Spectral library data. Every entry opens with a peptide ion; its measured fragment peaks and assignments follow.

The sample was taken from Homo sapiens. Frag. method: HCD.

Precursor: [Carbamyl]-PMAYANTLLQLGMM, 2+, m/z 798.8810
101.071|0.03 = Imm-Q;104.053|0.33 = Imm-M;105.070|0.02
113.071|0.26 = a1;133.031|0.05;141.065|0.54 = b1
150.058|0.31 = y1;161.074|0.08 = internal-GM-CO;189.069|0.14 = internal-GM
242.149|0.14 = internal-LQ;244.111|0.23 = a2;259.168|0.02
272.105|0.84 = b2;281.084|0.02;281.098|0.23 = y2
288.289|0.11;299.170|0.07 = internal-QLG;302.152|0.08 = internal-LGM
329.181|0.03 = internal-NTL;337.185|0.07;338.118|0.08 = y3
343.142|1.00 = b3;355.233|0.02 = internal-LLQ;395.241|0.02
400.215|0.02 = internal-ANTL;413.184|0.02;430.210|0.03 = internal-QLGM
451.202|0.10 = y4;506.205|0.36 = b4;509.758|0.04
513.301|0.02;561.250|0.06;570.322|0.02
577.242|0.17 = b5;579.261|0.09 = y5;641.361|0.02
659.334|0.02;665.393|0.02;676.362|0.02
691.285|0.02 = b6;692.340|0.05 = y6;723.404|0.03
737.417|0.02;754.442|0.02;774.322|0.21 = b7-H2O
787.407|0.02;788.400|0.02 = y7-NH3;792.332|0.19 = b7
793.451|0.02;794.437|0.03;804.421|0.02
811.461|0.02;875.454|0.02;887.405|0.25 = b8-H2O
905.414|0.08 = b8;917.509|0.02;957.501|0.05
974.527|0.05;1000.478|0.02;1018.497|0.05 = b9
1045.566|0.02;1129.537|0.02 = b10-NH3;1259.634|0.06 = b11
1299.637|0.02 = b12-NH3
Assignment confidence: 0.99

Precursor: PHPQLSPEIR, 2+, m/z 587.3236
110.072|0.17 = Imm-H;116.130|0.02;120.081|0.04
127.087|0.02;129.103|0.23;130.087|0.05
134.119|0.02;136.076|0.04;147.113|0.04
156.077|0.06;159.092|0.03;162.103|0.05
163.690|0.02;164.140|0.02;166.062|0.24
175.072|0.02;175.119|0.21 = y1;185.166|0.06
197.130|0.04;200.622|0.02;207.126|0.05 = a2
213.995|0.03;215.104|0.03;216.138|0.03
226.119|0.05 = internal-PQ;235.120|0.73 = b2;280.164|0.02
285.901|0.02;288.204|0.18 = y2;455.965|0.03
500.285|0.04;514.298|0.03 = y4;529.794|0.04 = y9-H2O++
559.326|0.03;596.526|0.03;601.337|0.04 = y5
714.418|0.11 = y6;734.379|0.05;829.776|0.03
842.469|0.05 = y7;862.431|0.03;939.530|1.00 = y8
941.532|0.04;961.494|0.06;1197.506|0.04
Assignment confidence: 0.99